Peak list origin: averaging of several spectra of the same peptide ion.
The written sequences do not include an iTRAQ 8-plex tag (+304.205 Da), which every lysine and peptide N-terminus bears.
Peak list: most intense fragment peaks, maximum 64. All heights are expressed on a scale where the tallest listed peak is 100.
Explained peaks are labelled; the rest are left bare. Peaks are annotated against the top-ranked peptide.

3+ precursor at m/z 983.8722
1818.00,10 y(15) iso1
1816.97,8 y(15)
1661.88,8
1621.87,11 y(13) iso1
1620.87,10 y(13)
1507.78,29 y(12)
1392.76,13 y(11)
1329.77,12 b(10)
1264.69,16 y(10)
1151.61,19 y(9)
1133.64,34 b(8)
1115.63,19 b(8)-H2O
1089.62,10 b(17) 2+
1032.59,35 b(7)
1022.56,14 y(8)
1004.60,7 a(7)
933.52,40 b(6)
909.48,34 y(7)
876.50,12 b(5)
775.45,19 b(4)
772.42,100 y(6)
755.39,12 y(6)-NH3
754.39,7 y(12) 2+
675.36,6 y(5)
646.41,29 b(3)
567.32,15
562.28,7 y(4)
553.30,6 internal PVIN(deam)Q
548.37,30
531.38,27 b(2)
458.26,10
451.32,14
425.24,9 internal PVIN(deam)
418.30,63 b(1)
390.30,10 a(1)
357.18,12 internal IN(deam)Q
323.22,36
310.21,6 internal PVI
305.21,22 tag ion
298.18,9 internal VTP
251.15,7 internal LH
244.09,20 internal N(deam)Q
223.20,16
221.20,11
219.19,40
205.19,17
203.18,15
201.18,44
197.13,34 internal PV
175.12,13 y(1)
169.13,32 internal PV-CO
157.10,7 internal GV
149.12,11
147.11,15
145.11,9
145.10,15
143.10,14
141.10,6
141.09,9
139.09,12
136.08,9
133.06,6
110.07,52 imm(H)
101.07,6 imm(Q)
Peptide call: LIDETGVTPVIN(deam)QIELHPLMQQR
Match probability: 99%
Not ruled out: n/a
Mods: deamidation on N12 | Chemical formula: C123[13C]7H217N34[15N]O40S | Monoisotopic mass: 2948.5948 Da | Bond coverage: 19 of 22 | Source protein: Methylglyoxal reductase DkgA (dkgA, Q46857)

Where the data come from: Species: Escherichia coli. Fragmentation = HCD.